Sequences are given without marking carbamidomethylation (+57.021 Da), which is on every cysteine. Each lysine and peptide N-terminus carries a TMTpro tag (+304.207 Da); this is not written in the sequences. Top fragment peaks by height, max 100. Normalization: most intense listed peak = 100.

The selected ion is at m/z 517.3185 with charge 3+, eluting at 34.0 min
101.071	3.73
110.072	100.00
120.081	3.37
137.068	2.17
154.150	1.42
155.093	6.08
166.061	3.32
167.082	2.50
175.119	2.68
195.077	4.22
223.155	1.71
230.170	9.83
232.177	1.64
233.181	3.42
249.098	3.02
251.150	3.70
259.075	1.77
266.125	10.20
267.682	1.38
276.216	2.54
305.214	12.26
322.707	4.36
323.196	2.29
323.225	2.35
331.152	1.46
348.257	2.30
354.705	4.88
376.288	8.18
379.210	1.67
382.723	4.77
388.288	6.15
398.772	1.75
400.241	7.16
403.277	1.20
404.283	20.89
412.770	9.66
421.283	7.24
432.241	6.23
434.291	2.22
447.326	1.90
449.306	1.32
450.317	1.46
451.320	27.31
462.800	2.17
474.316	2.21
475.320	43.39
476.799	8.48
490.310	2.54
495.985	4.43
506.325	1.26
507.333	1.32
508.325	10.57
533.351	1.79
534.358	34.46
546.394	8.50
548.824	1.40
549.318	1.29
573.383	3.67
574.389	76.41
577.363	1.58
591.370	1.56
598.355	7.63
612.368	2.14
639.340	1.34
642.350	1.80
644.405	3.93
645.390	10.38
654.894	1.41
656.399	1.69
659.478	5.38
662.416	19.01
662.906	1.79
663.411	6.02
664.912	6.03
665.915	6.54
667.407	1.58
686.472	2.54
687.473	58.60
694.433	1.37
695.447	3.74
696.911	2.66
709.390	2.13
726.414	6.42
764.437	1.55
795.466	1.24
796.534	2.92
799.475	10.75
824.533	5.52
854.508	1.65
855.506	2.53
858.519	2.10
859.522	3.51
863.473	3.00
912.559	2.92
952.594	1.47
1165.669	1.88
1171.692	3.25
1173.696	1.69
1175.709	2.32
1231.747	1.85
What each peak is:
451.32	y1
598.36	y2
726.41	y3
863.47	y4
432.24	y4^2+
404.28	b1
475.32	b2
574.39	b3
687.47	b4
824.53	b5
412.77	b5^2+
952.59	b6
476.80	b6^2+
434.29	y1-NH3
534.36	y2-CH4SO
662.42	y3-CH4SO
709.39	y3-NH3
799.48	y4-CH4SO
400.24	y4-CH4SO^2+
912.56	y5-CH4SO
376.29	a1
447.33	a2
546.39	a3
659.48	a4
796.53	a5
495.99	prec-CH4SO^3+
223.16	internal IH-CO
251.15	internal IH
266.13	internal HQ
379.21	internal IHQ
101.07	immonium Q
110.07	immonium H
305.21	intact tag
Best candidate: VAVIHQM[Oxidation]K, very high
Theoretical neutral mass: 1548.9307 Da
Bonds covered: 7 of 7
From protein: Elongation factor-like GTPase 1 (EFL1, Q7Z2Z2)
Taxon: Homo sapiens

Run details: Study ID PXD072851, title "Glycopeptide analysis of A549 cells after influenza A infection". Sample details: organism: Homo sapiens; influenza A virus; strain: A549; material: cells; fraction: F14. Proteolysis: trypsin. Fragmentation was done with HCD.